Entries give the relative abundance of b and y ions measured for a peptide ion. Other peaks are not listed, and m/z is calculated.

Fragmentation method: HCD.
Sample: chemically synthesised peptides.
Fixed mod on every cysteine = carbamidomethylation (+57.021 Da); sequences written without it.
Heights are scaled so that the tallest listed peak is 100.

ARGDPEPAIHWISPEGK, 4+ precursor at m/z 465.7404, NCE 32
147.113   5 [y1+]
200.601   11 [b4++]
204.134   26 [y2+]
215.618   1 [y4++]
228.146   3 [b2+]
249.127   12 [b5++]
285.167   3 [b3+]
313.648   8 [b6++]
333.177   3 [y3+]
362.175   1 [b7++]
400.194   100 [b4+]
408.716   1 [y7++]
412.224   11 [y11+++]
430.230   22 [y4+]
477.246   16 [y8++]
497.247   52 [b5+]
517.262   23 [y5+]
522.765   1 [b10++]
533.788   6 [y9++]
569.306   7 [y10++]
617.833   35 [y11++]
626.289   17 [b6+]
630.346   14 [y6+]
794.379   1 [b8+]
816.425   17 [y7+]
907.463   1 [b9+]
953.484   10 [y8+]
1066.568   2 [y9+]
1137.605   1 [y10+]

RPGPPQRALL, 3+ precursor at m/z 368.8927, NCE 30
132.102   57 [y1+]
254.161   32 [b2+]
311.183   100 [b3+]
395.228   40 [b7++]
408.235   6 [b4+]
430.746   26 [b8++]
472.324   11 [y4+]
487.288   22 [b9++]
600.383   19 [y5+]
697.436   63 [y6+]

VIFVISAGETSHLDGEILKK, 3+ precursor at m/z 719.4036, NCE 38
147.113   36 [y1+]
213.160   100 [b2+]
275.208   30 [y2+]
360.228   54 [b3+]
388.292   18 [y3+]
501.376   7 [y4+]
687.440   17 [y6+]
749.399   9 [y14++]
792.915   15 [y15++]
802.467   7 [y7+]
849.457   9 [y16++]
915.551   10 [y8+]
1052.610   8 [y9+]
1139.642   9 [y10+]
1426.754   6 [y13+]

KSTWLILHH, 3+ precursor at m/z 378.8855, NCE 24
156.077   51 [y1+]
159.095   7 [b3++]
203.614   8 [y3++]
216.134   3 [b2+]
252.134   6 [b4++]
260.156   26 [y4++]
293.136   28 [y2+]
308.676   2 [b5++]
316.698   7 [y5++]
317.182   3 [b3+]
406.220   100 [y3+]
409.737   2 [y6++]
460.261   3 [y7++]
503.261   56 [b4+]
503.777   8 [y8++]
519.304   91 [y4+]
616.345   70 [b5+]
632.388   14 [y5+]
729.429   8 [b6+]
818.467   1 [y6+]
842.513   2 [b7+]

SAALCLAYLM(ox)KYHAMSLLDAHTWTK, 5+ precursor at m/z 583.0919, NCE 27
147.113   15 [y1+]
159.076   100 [b2+]
230.114   48 [b3+]
248.160   7 [y2+]
336.677   8 [y5++]
343.198   9 [b4+]
372.195   62 [y6++]
535.287   29 [y4+]
672.346   30 [y5+]
688.013   37 [y17+++]
742.368   58 [y18+++]
743.383   46 [y6+]
766.047   71 [y19+++]
803.741   50 [y20+++]
857.085   67 [y21+++]
858.410   40 [y7+]
914.433   16 [b16++]
971.495   18 [y8+]
974.974   14 [y16++]

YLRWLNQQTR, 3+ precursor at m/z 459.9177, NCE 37
175.119   85 [y1+]
217.132   2 [b3++]
276.167   76 [y2+]
277.155   13 [b2+]
310.171   2 [b4++]
366.713   2 [b5++]
404.225   78 [y3+]
433.256   100 [b3+]
532.284   72 [y4+]
551.299   52 [y8++]
551.793   29 [b8++]
602.317   10 [b9++]
607.841   63 [y9++]
619.335   45 [b4+]
646.327   68 [y5+]
732.419   34 [b5+]
759.411   16 [y6+]
846.462   34 [b6+]
945.490   17 [y7+]

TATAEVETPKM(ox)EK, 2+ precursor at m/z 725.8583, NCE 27
147.113   8 [y1+]
173.092   40 [b2+]
274.140   27 [b3+]
276.155   6 [y2+]
345.177   14 [b4+]
423.191   10 [y3+]
474.219   32 [b5+]
489.252   6 [y8++]
553.774   13 [y9++]
573.288   18 [b6+]
589.292   30 [y10++]
639.816   100 [y11++]
648.339   58 [y5+]
675.334   11 [y12++]
702.330   12 [b7+]
749.386   46 [y6+]
803.378   8 [b8+]
878.429   74 [y7+]
977.497   61 [y8+]
1106.540   43 [y9+]
1175.561   4 [b11+]
1177.577   23 [y10+]
1278.625   14 [y11+]
1304.604   6 [b12+]

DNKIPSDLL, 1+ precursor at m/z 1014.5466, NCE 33
230.077   10 [b2+]
245.186   3 [y2+]
358.172   40 [b3+]
360.213   2 [y3+]
447.245   4 [y4+]
471.256   100 [b4+]
544.298   96 [y5+]
568.309   3 [b5+]
655.341   2 [b6+]
657.382   9 [y6+]
770.368   7 [b7+]
785.477   2 [y7+]
883.452   4 [b8+]
899.520   2 [y8+]

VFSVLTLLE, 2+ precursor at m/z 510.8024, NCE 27
148.060   100 [y1+]
247.144   9 [b2+]
261.145   55 [y2+]
760.460   15 [b7+]

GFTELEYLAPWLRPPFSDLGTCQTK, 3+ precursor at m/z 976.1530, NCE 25
147.113   6 [y1+]
306.145   7 [b3+]
435.187   7 [b4+]
675.822   10 [y12++]
677.314   10 [b6+]
753.872   13 [y13++]
807.403   8 [y7+]
840.377   11 [b7+]
951.980   100 [y16++]
953.461   47 [b8+]
987.499   66 [y17++]
1024.499   21 [b9+]
1044.041   23 [y18++]
1121.551   10 [b10+]
1125.572   28 [y19++]
1190.094   29 [y20++]
1246.636   13 [y21++]

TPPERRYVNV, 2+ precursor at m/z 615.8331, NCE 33
199.108   41 [b2+]
232.129   32 [y2+]
403.735   92 [y6++]
516.783   21 [y8++]
557.294   100 [b9++]
565.309   97 [y9++]
650.362   25 [y5+]
806.463   25 [y6+]
1032.558   16 [y8+]

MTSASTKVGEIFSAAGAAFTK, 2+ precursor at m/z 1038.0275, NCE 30
147.113   10 [y1+]
248.160   51 [y2+]
320.127   7 [b3+]
391.165   9 [b4+]
395.229   42 [y3+]
466.266   48 [y4+]
478.197   8 [b5+]
537.303   11 [y5+]
594.325   43 [y6+]
665.362   35 [y7+]
707.339   13 [b7+]
736.399   24 [y8+]
748.909   7 [y15++]
805.398   7 [b17++]
806.408   81 [b8+]
823.431   28 [y9+]
970.499   36 [y10+]
1083.583   22 [y11+]
1212.626   10 [y12+]
1252.624   9 [b12+]
1269.647   100 [y13+]
1368.716   50 [y14+]